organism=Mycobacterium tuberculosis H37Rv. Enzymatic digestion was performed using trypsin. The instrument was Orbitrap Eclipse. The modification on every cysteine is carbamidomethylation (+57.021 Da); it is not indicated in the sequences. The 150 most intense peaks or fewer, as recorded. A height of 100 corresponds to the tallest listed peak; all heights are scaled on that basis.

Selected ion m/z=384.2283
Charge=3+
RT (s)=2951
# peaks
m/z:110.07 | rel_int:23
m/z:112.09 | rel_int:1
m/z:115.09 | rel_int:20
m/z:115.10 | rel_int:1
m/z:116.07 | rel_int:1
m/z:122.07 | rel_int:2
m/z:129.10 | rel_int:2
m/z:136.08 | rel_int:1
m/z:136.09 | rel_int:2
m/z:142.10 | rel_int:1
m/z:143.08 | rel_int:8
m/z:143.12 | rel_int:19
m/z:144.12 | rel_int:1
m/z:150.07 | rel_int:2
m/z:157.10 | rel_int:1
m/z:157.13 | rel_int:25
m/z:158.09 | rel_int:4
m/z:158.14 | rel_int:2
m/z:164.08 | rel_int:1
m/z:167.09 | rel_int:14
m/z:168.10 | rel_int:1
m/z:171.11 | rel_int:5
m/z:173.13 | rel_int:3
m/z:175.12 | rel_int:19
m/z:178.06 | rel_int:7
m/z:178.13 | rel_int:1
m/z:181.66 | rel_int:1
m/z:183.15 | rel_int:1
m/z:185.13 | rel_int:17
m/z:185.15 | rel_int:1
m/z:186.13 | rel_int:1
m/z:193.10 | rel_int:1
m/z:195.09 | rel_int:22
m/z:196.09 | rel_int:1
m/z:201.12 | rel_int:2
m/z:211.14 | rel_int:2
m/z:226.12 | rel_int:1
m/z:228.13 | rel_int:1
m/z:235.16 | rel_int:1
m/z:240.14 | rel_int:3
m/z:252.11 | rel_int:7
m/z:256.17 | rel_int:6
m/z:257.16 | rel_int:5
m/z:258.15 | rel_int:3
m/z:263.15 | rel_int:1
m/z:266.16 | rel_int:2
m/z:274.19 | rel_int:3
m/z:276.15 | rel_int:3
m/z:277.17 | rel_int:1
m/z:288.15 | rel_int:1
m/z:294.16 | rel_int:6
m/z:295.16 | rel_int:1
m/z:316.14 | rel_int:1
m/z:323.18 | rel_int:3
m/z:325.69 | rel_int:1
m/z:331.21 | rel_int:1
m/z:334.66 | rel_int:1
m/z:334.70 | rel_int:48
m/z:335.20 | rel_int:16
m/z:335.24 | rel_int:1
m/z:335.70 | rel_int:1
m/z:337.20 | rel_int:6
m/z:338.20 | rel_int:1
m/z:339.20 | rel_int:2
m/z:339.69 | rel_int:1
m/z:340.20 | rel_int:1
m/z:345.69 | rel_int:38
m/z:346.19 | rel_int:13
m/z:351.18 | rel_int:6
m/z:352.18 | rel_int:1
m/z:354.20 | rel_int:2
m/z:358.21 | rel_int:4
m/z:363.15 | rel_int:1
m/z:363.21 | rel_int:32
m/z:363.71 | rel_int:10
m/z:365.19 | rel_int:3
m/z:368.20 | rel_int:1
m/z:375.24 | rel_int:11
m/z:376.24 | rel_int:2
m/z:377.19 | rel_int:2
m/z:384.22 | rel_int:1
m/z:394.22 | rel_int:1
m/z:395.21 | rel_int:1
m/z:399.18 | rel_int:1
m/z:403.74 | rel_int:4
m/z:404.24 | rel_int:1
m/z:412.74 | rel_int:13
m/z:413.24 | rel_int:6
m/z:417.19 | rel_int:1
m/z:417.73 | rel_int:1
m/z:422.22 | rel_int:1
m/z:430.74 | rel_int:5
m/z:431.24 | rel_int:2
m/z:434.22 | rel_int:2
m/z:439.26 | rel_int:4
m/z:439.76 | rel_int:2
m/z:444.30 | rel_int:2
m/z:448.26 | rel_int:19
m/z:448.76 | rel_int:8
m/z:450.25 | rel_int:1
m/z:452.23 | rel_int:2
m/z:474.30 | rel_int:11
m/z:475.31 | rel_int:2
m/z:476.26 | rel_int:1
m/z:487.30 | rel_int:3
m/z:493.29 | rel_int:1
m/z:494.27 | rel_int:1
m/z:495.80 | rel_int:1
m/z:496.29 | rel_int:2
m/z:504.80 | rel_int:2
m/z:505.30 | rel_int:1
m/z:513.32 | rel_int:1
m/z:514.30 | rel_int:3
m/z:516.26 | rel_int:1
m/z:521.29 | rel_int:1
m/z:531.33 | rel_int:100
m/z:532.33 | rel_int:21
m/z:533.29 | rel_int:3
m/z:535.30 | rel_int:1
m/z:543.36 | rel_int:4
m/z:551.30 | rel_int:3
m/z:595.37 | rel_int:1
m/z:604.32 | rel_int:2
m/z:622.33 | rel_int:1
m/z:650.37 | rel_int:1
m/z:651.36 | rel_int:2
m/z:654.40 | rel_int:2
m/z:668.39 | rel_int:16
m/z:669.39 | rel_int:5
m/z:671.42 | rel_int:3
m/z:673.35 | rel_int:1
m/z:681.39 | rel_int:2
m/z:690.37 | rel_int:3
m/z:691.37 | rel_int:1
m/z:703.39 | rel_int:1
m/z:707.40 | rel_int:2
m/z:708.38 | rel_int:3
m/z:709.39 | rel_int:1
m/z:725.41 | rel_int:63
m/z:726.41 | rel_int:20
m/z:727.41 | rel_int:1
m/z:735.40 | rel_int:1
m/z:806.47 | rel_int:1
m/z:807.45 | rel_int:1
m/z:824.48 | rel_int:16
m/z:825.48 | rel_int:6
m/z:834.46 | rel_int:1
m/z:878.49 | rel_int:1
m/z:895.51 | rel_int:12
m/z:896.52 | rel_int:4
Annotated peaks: 110.07 [imm(H)], 112.09 [imm(R-NH3)], 115.09 [a2], 129.10 [int VG-CO], 143.08 [b2], 143.12 [int AV-CO], 144.12 [int AV-CO M+1], 157.10 [int VG], 157.13 [int AI-CO], 158.09 [y1-NH3], 158.14 [int AI-CO M+1], 167.09 [int GH-CO], 168.10 [int GH-CO M+1], 171.11 [int AV], 173.13 [int VT-CO], 175.12 [y1], 185.13 [int AI], 186.13 [int AI M+1], 195.09 [int GH], 196.09 [int GH M+1], 201.12 [int VT], 228.13 [int AVG], 240.14 [int GVT-H2O], 252.11 [int GHG], 256.17 [b3], 257.16 [y2-NH3], 258.15 [int GVT], 274.19 [y2], 294.16 [int VGH], 295.16 [int VGH M+1], 325.69 [y6-H2O(2+)], 334.70 [y6(2+)], 335.20 [y6(2+) M+1], 335.70 [y6(2+) M+2], 351.18 [int VGHG], 352.18 [int VGHG M+1], 354.20 [y7-H2O(2+)], 358.21 [y3-NH3], 363.21 [y7(2+)], 363.71 [y7(2+) M+1], 365.19 [int AVGH], 375.24 [y3], 376.24 [y3 M+1], 403.74 [y8-H2O(2+)], 404.24 [y8-H2O(2+) M+1], 412.74 [y8(2+)], 413.24 [y8(2+) M+1], 448.26 [y9(2+)], 448.76 [y9(2+) M+1], 474.30 [y4], 475.31 [y4 M+1], 495.80 [y10-H2O(2+)], 496.29 [y10-NH3(2+)], 504.80 [y10(2+)], 505.30 [y10(2+) M+1], 513.32 [y5-H2O], 514.30 [y5-NH3], 531.33 [y5], 532.33 [y5 M+1], 650.37 [y6-H2O], 651.36 [y6-NH3], 668.39 [y6], 669.39 [y6 M+1], 707.40 [y7-H2O], 708.38 [y7-NH3], 709.39 [y7-NH3 M+1], 725.41 [y7], 726.41 [y7 M+1], 727.41 [y7 M+2], 806.47 [y8-H2O], 807.45 [y8-NH3], 824.48 [y8], 825.48 [y8 M+1], 878.49 [y9-NH3], 895.51 [y9], 896.52 [y9 M+1]
Top candidate: AAIAVGHGVTVR (very strong, 99%)
Modifications: none
Calculated monoisotopic mass: 1149.6618 Da
Explained intensity: 81%
Cleavages seen: 10 of 11
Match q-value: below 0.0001
Source protein: Long-chain-fatty-acid--AMP ligase FadD32 (fadD32, O53580)
Location: 580-591
Precursor neutral mass: 1149.663 Da
Order not fixed by the main ion series: none